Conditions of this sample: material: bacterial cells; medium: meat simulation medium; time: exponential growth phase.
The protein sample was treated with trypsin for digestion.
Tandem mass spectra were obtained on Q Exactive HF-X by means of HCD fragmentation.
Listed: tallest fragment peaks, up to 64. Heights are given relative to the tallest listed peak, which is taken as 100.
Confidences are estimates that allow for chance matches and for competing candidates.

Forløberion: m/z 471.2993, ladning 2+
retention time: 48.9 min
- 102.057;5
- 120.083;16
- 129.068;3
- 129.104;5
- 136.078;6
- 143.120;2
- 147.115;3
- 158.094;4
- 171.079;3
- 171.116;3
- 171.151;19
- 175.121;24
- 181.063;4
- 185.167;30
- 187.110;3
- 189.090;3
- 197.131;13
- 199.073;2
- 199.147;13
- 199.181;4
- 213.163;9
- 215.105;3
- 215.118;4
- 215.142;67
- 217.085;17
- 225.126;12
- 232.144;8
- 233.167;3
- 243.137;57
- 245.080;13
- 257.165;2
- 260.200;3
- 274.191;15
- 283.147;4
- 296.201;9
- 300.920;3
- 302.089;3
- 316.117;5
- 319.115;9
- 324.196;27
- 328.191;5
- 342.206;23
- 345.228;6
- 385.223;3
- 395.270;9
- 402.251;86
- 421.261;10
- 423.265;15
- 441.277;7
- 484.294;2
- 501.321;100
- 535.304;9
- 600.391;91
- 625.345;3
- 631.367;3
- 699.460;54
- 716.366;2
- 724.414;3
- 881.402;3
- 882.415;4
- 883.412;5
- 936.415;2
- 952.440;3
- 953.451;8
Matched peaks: 175.121 -> y1, 232.144 -> y2, 345.228 -> y3, 402.251 -> y4, 501.321 -> y5, 600.391 -> y6, 699.460 -> y7, 243.137 -> b2, 342.206 -> b3, 441.277 -> b4, 158.094 -> y1-NH3, 215.118 -> y2-NH3, 385.223 -> y4-NH3, 484.294 -> y5-NH3, 225.126 -> b2-H2O, 324.196 -> b3-H2O, 423.265 -> b4-H2O, 102.057 -> a1, 215.142 -> a2, 143.120 -> internal GL-CO, 171.116 -> internal GL, 171.151 -> internal VV-CO, 185.167 -> internal LV-CO, 199.147 -> internal VV, 213.163 -> internal LV
Potential peptides: {"ELVVVGLGR": "99%"}
Modifications: none | Monoisotopic mass: 940.5706 Da | Explained intensity: 75% | Backbone bonds with an ion: 7 of 8 | Neutral mass: 940.584 Da